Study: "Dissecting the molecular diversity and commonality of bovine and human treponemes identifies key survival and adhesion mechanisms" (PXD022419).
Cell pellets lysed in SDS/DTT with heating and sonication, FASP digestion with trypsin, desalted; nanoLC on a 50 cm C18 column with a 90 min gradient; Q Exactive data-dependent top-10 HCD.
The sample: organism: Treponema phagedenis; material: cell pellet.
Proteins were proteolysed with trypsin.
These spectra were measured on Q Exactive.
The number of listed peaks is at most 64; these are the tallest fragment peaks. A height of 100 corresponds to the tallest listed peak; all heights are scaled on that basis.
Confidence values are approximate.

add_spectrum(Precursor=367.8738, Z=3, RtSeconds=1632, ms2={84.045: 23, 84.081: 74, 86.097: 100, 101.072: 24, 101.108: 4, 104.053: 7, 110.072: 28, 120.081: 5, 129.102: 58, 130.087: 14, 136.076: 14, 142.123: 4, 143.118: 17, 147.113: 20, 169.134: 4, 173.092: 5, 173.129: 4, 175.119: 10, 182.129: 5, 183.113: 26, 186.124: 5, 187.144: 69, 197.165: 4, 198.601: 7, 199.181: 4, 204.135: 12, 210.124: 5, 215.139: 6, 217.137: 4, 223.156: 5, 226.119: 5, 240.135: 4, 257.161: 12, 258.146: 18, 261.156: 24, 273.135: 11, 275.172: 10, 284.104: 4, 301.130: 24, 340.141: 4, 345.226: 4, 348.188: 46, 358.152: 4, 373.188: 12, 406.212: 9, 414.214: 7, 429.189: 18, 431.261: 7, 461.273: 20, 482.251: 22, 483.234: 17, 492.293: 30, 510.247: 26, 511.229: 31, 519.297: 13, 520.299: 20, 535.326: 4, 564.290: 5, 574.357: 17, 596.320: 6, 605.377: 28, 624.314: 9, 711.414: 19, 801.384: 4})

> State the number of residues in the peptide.
10 amino acid residues.

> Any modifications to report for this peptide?
Negative.

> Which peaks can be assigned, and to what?
147.113 y1, 204.135 y2, 261.156 y3, 348.188 y4, 461.273 y5, 574.357 y6, 711.414 y7, 129.102 y1-H2O, 130.087 y1-NH3, 186.124 y2-H2O, 210.124 b2-H2O, 373.188 b3-H2O, 510.247 b4-H2O, 511.229 b4-NH3, 624.314 b5-NH3, 101.072 a1, 240.135 int ISG-H2O, 258.146 int ISG, 414.214 int YHI, 84.045 immonium Q-NH3, 84.081 immonium K-NH3, 86.097 immonium L/I, 101.108 immonium K, 110.072 immonium H, 136.076 immonium Y

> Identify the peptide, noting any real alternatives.
QVYHIISGGK
Confidence: 0.99
Not ruled out: none

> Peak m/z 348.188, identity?
m/z 348.188 is labelled y4, which refers to the last 4 residues (SGGK), charge 1+.